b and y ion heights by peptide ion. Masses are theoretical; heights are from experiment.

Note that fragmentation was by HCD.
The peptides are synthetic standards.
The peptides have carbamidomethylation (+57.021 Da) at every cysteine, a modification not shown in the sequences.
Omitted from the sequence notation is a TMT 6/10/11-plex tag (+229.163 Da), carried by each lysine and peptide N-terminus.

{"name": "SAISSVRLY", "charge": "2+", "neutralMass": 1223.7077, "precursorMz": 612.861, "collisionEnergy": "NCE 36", "productMz": [182.081,295.165,317.202,388.239,451.266,465.782,501.323,522.324,550.335,588.355,637.367,675.387,724.399,774.456,837.483,908.520], "ab": [110,150,210,270,50,999,380,120,60,310,60,629,260,270,240,370], "label": ["y1","y2","b1","b2","y3","b7 2+","b3","b8 2+","y4","b4","y5","b5","y6","b6","y7","y8"]}

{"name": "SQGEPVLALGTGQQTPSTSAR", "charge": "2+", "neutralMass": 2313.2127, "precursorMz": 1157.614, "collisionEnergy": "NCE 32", "productMz": [175.119,246.156,317.202,333.188,434.236,445.261,502.282,521.268,618.321,631.325,719.368,728.378,827.446,847.427,940.530,975.485,1011.567,1032.507,1124.651,1133.555,1181.673,1190.576,1282.720,1303.660,1339.742,1374.697,1467.800,1487.781,1586.850,1595.859,1683.902,1696.907,1812.945,1869.966,1998.025], "ab": [150,30,210,40,30,200,200,20,290,999,100,140,370,60,350,30,320,120,190,90,60,380,50,270,30,350,50,250,50,50,639,40,40,90,40], "label": ["y1","y2","b1","y3","y4","b2","b3","y5","y6","b4","y7","b5","b6","y8","b7","y9","b8","y10","b9","y11","b10","y12","b11","y13","b12","y14","b13","y15","y16","b14","y17","b15","y18","y19","y20"]}

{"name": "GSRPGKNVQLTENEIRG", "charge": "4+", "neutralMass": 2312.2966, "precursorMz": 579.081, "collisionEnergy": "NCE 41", "productMz": [232.140,265.666,287.192,345.224,385.905,418.928,461.614,474.267,499.309,530.325,532.991,576.005,578.354,588.310,614.020,627.888,657.034,684.399,691.917,694.728,717.353,748.459,818.400,843.970,863.504,892.497,920.526,931.484,1059.543,1158.611], "ab": [130,217,43,999,174,87,521,130,217,87,174,565,43,434,478,87,695,87,217,87,348,87,434,43,87,130,87,261,130,43], "label": ["y2","b3 2+","b1","y3","b7 3+","b8 3+","b9 3+","y4","b10 3+","b3","b11 3+","b12 3+","b7 2+","y5","b13 3+","b8 2+","b14 3+","b5","b9 2+","b15 3+","y6","b10 2+","y7","y13 2+","b12 2+","y14 2+","b13 2+","y8","y9","y10"]}

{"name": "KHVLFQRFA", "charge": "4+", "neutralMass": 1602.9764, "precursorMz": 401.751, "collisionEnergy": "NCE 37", "productMz": [237.123,242.167,294.218,362.747,393.224,412.281,468.823,521.283,587.428,668.352,781.436], "ab": [20,50,210,999,40,250,40,100,40,170,30], "label": ["y2","b2 3+","b1 2+","b2 2+","y3","b3 2+","b4 2+","y4","b1","y5","y6"]}